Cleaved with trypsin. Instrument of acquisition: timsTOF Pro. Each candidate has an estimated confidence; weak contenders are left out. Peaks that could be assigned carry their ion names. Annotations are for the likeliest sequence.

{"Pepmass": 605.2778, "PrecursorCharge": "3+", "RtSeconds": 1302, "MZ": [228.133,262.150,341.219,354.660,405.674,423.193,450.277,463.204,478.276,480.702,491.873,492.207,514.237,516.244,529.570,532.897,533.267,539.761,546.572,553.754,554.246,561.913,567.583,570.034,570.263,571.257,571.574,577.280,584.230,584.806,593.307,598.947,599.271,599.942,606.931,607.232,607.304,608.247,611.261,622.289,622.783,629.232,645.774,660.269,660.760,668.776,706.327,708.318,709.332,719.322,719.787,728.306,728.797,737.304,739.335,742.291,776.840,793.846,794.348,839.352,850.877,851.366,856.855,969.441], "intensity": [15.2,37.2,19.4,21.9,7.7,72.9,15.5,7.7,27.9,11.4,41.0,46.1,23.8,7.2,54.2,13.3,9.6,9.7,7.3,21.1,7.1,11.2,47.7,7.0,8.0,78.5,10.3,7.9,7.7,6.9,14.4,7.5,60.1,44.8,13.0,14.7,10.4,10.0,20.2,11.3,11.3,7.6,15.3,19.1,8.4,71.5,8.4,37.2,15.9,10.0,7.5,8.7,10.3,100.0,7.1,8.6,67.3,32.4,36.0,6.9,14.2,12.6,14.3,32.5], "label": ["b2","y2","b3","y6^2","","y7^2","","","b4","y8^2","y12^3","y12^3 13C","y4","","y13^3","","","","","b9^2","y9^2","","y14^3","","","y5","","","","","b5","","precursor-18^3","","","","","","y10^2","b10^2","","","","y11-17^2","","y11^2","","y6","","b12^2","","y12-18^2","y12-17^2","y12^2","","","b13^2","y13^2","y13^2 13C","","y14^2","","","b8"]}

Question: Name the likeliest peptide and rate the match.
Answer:
1) INIHN(deam)NFDHHGHDSR (0.99)